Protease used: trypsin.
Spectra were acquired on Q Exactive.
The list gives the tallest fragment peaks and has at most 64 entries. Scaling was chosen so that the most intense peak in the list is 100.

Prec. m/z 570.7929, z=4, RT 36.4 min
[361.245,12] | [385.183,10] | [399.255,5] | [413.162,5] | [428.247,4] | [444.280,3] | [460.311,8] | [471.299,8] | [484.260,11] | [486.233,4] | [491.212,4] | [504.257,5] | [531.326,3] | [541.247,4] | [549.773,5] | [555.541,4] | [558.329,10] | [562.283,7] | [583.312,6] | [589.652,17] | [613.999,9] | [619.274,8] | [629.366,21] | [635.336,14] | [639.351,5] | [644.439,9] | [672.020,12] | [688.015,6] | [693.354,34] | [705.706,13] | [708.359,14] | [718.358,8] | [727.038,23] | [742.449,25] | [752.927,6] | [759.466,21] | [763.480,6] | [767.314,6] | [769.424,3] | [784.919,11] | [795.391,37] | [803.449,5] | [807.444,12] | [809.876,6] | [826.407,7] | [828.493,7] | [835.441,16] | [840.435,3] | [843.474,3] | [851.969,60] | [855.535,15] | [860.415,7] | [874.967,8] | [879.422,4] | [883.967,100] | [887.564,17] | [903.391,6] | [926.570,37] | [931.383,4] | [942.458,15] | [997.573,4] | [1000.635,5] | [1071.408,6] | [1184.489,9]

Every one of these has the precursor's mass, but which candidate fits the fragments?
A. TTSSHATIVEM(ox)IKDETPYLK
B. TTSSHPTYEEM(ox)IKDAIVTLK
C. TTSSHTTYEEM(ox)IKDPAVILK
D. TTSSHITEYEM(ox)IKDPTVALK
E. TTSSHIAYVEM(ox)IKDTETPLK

Result: B, TTSSHPTYEEM(ox)IKDAIVTLK.

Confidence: almost certain
Labelled peaks: y3 at 361.245; y8++ at 444.280; y4 at 460.311; internal PTYE at 491.212; y15+++ at 589.652; y16+++ at 635.336; y6 at 644.439; y18+++ at 693.354; y19+++ at 727.038; y7-NH3 at 742.449; y7 at 759.466; y13++ at 784.919; y14++ at 835.441; y15-CH4SO++ at 851.969; y15-H2O++ at 874.967; y15++ at 883.967; y8 at 887.564; y9 at 1000.635